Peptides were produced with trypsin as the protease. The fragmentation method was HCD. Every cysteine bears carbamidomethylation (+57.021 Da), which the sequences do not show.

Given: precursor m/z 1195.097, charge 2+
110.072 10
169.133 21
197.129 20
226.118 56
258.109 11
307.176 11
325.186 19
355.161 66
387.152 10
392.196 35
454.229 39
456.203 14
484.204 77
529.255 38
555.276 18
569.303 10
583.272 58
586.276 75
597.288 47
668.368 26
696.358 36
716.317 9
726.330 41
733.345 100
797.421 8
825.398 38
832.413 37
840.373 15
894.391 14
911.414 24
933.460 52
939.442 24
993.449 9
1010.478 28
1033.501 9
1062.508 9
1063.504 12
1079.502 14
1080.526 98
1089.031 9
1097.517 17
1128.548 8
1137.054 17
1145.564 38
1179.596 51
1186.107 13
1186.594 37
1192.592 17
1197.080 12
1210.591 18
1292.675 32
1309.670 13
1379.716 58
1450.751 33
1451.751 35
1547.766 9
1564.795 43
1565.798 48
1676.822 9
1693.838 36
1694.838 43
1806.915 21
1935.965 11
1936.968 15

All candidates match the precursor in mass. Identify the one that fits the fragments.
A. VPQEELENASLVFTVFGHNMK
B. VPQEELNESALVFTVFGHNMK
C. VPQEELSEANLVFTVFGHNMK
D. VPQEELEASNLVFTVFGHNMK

A (VPQEELENASLVFTVFGHNMK). Matched b and y ions by option: 27 for A, 23 for B, 21 for C and 23 for D.

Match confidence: 0.99
Fragment matches: 110.072 [imm H], 169.133 [a2], 197.129 [b2], 226.118 [internal PQ], 258.109 [internal QE], 307.176 [b3-H2O], 325.186 [b3], 355.161 [internal PQE], 387.152 [internal QEE], 392.196 [y3], 454.229 [b4], 484.204 [internal PQEE], 529.255 [y4], 555.276 [a5], 583.272 [b5], 586.276 [y5], 597.288 [internal PQEEL], 696.358 [b6], 716.317 [y6-NH3], 726.330 [internal PQEELE], 733.345 [y6], 825.398 [b7], 832.413 [y7], 933.460 [y8], 939.442 [b8], 993.449 [b9-NH3], 1010.478 [b9], 1063.504 [y9-NH3], 1079.502 [b10-H2O], 1080.526 [y9], 1097.517 [b10], 1137.054 [y20-NH3²⁺], 1145.564 [y20²⁺], 1179.596 [y10], 1186.594 [precursor-NH3²⁺], 1192.592 [b11-H2O], 1210.591 [b11], 1292.675 [y11], 1309.670 [b12], 1379.716 [y12], 1450.751 [y13], 1451.751 [y13+i], 1547.766 [y14-NH3], 1564.795 [y14], 1565.798 [y14+i], 1676.822 [y15-NH3], 1693.838 [y15], 1694.838 [y15+i], 1806.915 [y16], 1935.965 [y17], 1936.968 [y17+i]